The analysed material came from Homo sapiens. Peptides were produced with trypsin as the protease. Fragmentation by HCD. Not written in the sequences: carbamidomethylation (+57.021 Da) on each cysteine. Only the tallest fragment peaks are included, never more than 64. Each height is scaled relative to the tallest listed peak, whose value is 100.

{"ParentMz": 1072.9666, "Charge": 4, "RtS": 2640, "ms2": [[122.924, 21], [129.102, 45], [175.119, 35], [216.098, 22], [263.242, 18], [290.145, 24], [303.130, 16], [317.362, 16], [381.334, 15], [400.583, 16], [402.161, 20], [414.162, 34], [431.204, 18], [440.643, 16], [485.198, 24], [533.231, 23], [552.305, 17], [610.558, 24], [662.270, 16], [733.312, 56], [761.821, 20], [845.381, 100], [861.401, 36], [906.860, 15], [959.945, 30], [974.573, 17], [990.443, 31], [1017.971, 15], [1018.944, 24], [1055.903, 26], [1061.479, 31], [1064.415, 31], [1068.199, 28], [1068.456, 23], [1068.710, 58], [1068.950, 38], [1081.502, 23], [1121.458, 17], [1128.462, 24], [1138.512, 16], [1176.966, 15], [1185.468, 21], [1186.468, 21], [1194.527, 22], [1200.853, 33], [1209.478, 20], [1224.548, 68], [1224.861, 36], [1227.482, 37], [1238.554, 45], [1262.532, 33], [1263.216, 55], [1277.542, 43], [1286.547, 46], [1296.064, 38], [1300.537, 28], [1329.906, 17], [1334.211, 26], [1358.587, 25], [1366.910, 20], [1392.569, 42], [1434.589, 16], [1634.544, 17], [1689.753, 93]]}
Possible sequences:
1. ESSQADAAEAAREDHEDAEDLETKPTVDSEAEKAENEDR selected as M+1 - highly likely, 90%
Modifications: none | Molecular formula: C170H267N51O79 | Calculated monoisotopic mass: 4286.8443 Da | Explained intensity: 58% | From protein: Zinc finger protein 131 (ZNF131, P52739) | Organism: Homo sapiens
Fragment matches:
175.119	y1
290.145	y2
533.231	y4
662.270	y5
733.312	y6
861.401	y7
431.204	y7(2+)
990.443	y8
1061.479	y9
1277.542	y11
1392.569	y12
1689.753	y15
845.381	y15(2+)
959.945	y17(2+)
1138.512	y20(2+)
1238.554	y22(2+)
1296.064	y23(2+)
1262.532	y34(3+)
906.860	b17(2+)
1064.415	b20(2+)
1185.468	b22(2+)
402.161	y3-NH3
1194.527	y21-NH3(2+)
414.162	b4-H2O
485.198	b5-H2O
1055.903	b20-NH3(2+)
1176.966	b22-NH3(2+)
1227.482	b23-NH3(2+)
1068.199	prec-H2O(4+)
1068.456	prec-NH3(4+)
216.098	int. SQ
303.130	int. SSQ
1068.710	prec-NH3(4+) iso1